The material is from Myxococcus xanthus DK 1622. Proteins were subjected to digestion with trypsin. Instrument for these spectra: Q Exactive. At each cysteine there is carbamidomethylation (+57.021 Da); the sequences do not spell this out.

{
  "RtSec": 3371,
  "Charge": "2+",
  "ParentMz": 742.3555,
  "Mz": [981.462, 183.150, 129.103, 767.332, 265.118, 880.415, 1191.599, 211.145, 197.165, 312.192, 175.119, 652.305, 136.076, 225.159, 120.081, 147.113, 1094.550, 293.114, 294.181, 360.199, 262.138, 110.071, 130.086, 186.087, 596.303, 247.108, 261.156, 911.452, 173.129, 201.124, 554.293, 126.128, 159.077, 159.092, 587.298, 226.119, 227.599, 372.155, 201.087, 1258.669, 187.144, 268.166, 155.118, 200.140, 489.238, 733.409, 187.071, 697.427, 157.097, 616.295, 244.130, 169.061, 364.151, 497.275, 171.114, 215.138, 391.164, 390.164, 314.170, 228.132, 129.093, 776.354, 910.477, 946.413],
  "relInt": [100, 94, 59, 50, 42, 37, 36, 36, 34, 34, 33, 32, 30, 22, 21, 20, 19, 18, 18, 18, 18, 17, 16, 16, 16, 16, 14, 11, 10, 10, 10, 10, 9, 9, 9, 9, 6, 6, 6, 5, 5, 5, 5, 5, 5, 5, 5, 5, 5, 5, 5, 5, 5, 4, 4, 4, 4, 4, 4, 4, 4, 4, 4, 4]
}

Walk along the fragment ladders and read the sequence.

Precursor m/z 742.3555, charge 2+, neutral mass 1482.696 Da.

Take water plus a proton (19.018) as the start and read the y series from the C-terminus:
y1 175.119: +156.101 = R
y ion 360.199: +185.080 = a mass that would fit A + N, or G + Q
y ion 489.238: +129.039 = E
y ion 652.305: +163.067 = Y
y ion 767.332: +115.027 = D
y ion 880.415: +113.083 = L/I
y ion 981.462: +101.047 = T
y ion 1094.550: +113.088 = L/I
y ion 1191.599: +97.049 = P
MH+ minus the last y ion: 292.10 = a mass that would fit E + Y

b series from the N-terminal end, starting value H+ (1.007):
b2 293.114: +292.107 = a mass that would fit E + Y
b3 390.164: +97.050 = P

From these steps alone: (292.107 Da)PLTLDYE(185.080 Da)R. I and L are not distinguished.

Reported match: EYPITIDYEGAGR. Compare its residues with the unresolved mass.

Gap 292.107 -> EY (292.106)
Gap 185.080 -> GAG (185.080)
Peptide mass: 1482.699 Da (calculated).

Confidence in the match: 0.99
Peak assignments: 175.119 y1+ | 360.199 y4+ | 489.238 y5+ | 652.305 y6+ | 767.332 y7+ | 880.415 y8+ | 981.462 y9+ | 1094.550 y10+ | 1191.599 y11+ | 596.303 y11++ | 293.114 b2+ | 390.164 b3+ | 587.298 y11-H2O++ | 372.155 b3-H2O+ | 265.118 a2+ | 159.077 internal EG-CO | 169.061 internal EG-H2O | 183.150 internal PI-CO | 186.087 internal GAG | 187.071 internal EG | 187.144 internal IT-CO | 211.145 internal PI | 215.138 internal IT | 294.181 internal PIT-H2O | 312.192 internal PIT | 136.076 imm. Y